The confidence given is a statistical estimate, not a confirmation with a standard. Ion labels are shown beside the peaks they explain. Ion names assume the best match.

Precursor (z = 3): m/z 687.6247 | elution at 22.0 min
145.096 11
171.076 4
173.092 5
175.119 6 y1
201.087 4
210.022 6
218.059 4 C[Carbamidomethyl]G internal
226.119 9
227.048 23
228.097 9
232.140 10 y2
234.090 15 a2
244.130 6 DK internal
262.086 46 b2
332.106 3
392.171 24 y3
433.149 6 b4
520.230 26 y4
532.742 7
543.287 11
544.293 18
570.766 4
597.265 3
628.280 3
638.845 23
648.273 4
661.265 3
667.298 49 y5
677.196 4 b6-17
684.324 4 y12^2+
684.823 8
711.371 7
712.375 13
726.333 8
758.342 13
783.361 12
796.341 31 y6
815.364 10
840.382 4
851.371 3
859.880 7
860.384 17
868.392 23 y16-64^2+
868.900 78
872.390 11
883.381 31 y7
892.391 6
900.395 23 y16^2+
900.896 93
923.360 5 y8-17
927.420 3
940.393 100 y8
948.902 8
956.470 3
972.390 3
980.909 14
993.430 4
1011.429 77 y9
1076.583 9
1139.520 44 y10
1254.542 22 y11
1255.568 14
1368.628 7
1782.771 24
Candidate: TC[Carbamidomethyl]GNNM[Oxidation]LDKAGSEFQC[Carbamidomethyl]GR
Estimated confidence: confident
Mods: carbamidomethylation on C2, oxidation on M6 and carbamidomethylation on C16
Mass error: +0.6 ppm
Explained intensity: 51%
Cleavages seen: 14 of 17
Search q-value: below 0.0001
Precursor neutral mass: 2059.852 Da
Order not shown by the fragments: T1-C2, G3-N4, N5-M6

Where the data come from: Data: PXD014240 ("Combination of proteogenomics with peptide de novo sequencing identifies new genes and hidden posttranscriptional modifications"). Species of origin: Sordaria macrospora. Conditions of this sample: strain: R19027 (wild type); genotype: wild type; genome: PRJNA391581; material: mycelium; time: 7 days; medium: BMM liquid medium; method: trypsin digestion, pH 8. Protease: trypsin.